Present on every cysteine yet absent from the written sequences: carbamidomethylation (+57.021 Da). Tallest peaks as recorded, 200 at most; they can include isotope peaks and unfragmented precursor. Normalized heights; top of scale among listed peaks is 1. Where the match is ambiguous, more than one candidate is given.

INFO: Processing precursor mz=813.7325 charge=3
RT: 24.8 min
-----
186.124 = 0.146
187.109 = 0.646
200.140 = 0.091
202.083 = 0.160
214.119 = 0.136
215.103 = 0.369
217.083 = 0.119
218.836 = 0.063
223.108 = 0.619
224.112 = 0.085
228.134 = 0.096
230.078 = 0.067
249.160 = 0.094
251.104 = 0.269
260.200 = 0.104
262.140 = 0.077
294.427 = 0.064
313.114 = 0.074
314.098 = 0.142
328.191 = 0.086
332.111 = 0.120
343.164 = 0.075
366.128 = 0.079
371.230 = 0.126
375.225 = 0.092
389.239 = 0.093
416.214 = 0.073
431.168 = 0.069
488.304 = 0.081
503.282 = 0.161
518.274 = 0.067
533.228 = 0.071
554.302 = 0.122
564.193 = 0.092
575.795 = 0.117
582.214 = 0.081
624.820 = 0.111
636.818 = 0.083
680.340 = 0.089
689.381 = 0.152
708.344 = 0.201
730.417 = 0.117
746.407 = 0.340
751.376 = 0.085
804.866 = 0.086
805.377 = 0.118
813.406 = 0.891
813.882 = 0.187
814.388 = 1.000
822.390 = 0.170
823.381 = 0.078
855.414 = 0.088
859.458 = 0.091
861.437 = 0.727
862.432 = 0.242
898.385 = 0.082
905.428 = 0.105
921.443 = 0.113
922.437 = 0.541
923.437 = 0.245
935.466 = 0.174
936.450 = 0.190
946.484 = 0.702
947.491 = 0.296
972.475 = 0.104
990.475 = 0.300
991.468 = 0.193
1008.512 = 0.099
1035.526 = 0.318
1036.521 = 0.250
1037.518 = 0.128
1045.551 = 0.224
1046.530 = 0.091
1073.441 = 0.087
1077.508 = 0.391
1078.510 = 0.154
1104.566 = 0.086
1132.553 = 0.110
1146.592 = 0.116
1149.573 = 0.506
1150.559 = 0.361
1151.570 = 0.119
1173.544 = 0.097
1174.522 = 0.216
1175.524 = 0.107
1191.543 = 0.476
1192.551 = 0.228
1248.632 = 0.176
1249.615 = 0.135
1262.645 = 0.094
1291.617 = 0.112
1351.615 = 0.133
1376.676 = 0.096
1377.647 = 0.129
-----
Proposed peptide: DVITNHAGNINVNSEN[Deamidated]GSNVEIK - 0.99
Theoretical neutral mass: 2438.1674 Da; Mass error: +3.4 ppm; Bond coverage: 16 of 22; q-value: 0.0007; Order not fixed by the main ion series: D1-V2, T4-H6, G8-N9, S18-N19, I22-K23
Peak labels: 861.437 (y8+), 187.109 (a2+), 922.437 (b9+), 1149.573 (b11+), 1191.543 (y11+), 1077.508 (y10+), 215.103 (b2+), 746.407 (y7+), 1035.526 (b10+), 990.475 (y9+), 1036.521 (b10+ isotope), 923.437 (b9+ isotope), 862.432 (y8+ isotope), 1192.551 (y11+ isotope), 1174.522 (y11-NH3+), 1248.632 (b12+), 202.083 (internal NS), 1078.510 (y10+ isotope), 689.381 (y6+), 186.124 (internal NV-CO), 314.098 (internal SEN[Deamidated]-H2O), 214.119 (internal NV), 1037.518 (b10+ 2nd isotope), 371.230 (y3-H2O+), 332.111 (internal SEN[Deamidated]), 217.083 (internal SE), 624.820 (b12++), 1132.553 (b11-NH3+), 1175.524 (y11-NH3+ isotope), 905.428 (b9-NH3+), 260.200 (y2+), 972.475 (y9-H2O+), 1173.544 (y11-H2O+), 228.134 (internal NI), 389.239 (y3+), 200.140 (internal NI-CO), 680.340 (b6+), 328.191 (b3+), 751.376 (b7+), 636.818 (y12-H2O++), 488.304 (y4+), 343.164 (internal NVE), 518.274 (b10++)

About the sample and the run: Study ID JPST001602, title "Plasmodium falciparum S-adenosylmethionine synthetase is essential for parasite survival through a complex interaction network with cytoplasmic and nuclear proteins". Conditions of this sample: organism: Plasmodium falciparum; strain: NF54; extract: streptavidin pull-down of biotinylated proteins; method: nanoLC-MS/MS Orbitrap Exploris 480 DDA positive mode. Digested with trypsin. Fragmentation technique: HCD.